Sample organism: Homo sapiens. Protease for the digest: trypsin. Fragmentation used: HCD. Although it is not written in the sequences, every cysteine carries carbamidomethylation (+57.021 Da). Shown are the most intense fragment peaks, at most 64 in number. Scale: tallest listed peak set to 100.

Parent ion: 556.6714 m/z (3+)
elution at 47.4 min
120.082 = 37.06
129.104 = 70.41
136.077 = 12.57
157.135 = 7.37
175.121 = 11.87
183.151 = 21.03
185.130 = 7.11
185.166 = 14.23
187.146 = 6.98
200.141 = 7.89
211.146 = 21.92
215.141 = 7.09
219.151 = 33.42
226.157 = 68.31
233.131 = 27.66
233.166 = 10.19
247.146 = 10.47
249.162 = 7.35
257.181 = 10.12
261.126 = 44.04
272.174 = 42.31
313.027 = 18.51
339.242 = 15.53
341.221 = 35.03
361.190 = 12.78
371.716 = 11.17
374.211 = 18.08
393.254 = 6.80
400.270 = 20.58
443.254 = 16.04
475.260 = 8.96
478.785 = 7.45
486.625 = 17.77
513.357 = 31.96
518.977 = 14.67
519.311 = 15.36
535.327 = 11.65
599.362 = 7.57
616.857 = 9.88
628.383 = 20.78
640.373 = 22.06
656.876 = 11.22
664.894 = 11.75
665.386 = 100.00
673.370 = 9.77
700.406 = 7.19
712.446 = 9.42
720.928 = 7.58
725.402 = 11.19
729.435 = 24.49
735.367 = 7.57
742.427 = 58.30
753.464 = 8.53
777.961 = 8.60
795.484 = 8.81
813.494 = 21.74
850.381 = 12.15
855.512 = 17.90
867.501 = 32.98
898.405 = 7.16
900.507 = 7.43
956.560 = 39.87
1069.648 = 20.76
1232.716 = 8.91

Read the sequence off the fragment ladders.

The precursor ion (m/z 556.6714, charge 3+) has a neutral mass of 1666.992 Da.

The y ions, taken from the C-terminus, build up from water plus a proton (19.018):
y1 175.121: +156.103 = R
y2 272.174: +97.053 = P
y3 400.270: +128.096 = K
y4 513.357: +113.087 = L/I
y5 628.383: +115.026 = a mass that would fit D
y6 742.427: +114.044 = N
y7 855.512: +113.085 = L/I
y8 956.560: +101.048 = T
y9 1069.648: +113.088 = L/I
y10 1232.716: +163.068 = Y
Gap between the last y ion and the whole peptide (MH+): 435.28 = a stretch that the mass alone does not identify

The b-ion series, read from the N-terminus, with a start of 1.007 (one proton):
b2 211.146: +210.139 = a mass that would fit L/I + P
b3 339.242: +128.096 = K
b5 599.362: +260.120 = a mass that would fit L/I + M(+15.99), or P + Y
b6 712.446: +113.084 = L/I
b7 813.494: +101.048 = T

Between the cleavages of b 339.242 and y 1232.716, by the precursor mass: 97.05 = P

Combined: [210.139 Da]KPYLTLN[115.026 Da]LKPR. These steps give only the mass of each gap. L stands for leucine or isoleucine, which have the same mass.

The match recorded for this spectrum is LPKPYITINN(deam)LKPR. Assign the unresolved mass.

210.139: LP, 210.137 by calculation
115.026: N(deam), 115.027 by calculation
Peptide mass: 1666.977 Da (calculated).

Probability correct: 99%
Identified fragments: {"665.386": "y11 2+", "226.157": "PK internal", "742.427": "y6", "261.126": "PY internal", "272.174": "y2", "956.560": "y8", "513.357": "y4", "233.131": "PY-CO internal", "729.435": "y12 2+", "211.146": "b2", "813.494": "b7", "183.151": "a2", "628.383": "y5", "1069.648": "y9", "400.270": "y3", "374.211": "PYI internal", "855.512": "y7", "486.625": "y12 3+", "339.242": "b3", "519.311": "y13 3+ iso1", "518.977": "y13 3+", "136.077": "imm(Y)", "175.121": "y1", "535.327": "y9 2+", "656.876": "y11-NH3 2+", "725.402": "y6-NH3", "371.716": "y6 2+", "257.181": "y4 2+", "616.857": "y10 2+", "712.446": "b6", "475.260": "PYIT internal", "1232.716": "y10", "795.484": "b7-H2O", "777.961": "y13 2+", "599.362": "b5", "478.785": "y8 2+", "700.406": "PKPYIT internal", "215.141": "IT internal", "187.146": "IT-CO internal"}